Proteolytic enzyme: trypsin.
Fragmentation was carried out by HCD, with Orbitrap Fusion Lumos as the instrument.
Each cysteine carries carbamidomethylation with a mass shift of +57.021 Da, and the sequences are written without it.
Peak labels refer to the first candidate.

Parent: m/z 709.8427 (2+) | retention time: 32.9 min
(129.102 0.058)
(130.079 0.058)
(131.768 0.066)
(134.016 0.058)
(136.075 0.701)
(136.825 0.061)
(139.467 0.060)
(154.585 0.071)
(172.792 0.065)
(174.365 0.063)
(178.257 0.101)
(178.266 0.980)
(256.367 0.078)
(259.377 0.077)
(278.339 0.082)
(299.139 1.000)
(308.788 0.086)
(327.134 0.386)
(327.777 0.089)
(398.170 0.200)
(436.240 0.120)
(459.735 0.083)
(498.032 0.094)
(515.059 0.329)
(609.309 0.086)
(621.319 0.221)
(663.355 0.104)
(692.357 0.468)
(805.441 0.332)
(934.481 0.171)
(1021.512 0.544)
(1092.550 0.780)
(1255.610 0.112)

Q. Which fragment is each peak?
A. 436.240: y4; 621.319: y6; 692.357: y7; 805.441: y8; 934.481: y9; 1021.512: y10; 1092.550: y11; 1255.610: y12; 327.134: b2; 398.170: b3; 129.102: y1-H2O; 299.139: a2; 136.075: Y immonium

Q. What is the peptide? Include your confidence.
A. YYASEIAGQTTSK (99%)

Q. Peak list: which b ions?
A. b2 and b3.

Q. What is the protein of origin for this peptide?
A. Short/branched chain specific acyl-CoA dehydrogenase, mitochondrial (ACADSB, A0A096NU37, Papio anubis), residues 440 to 452.

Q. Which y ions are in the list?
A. y4, y6, y7, y8, y9, y10, y11 and y12.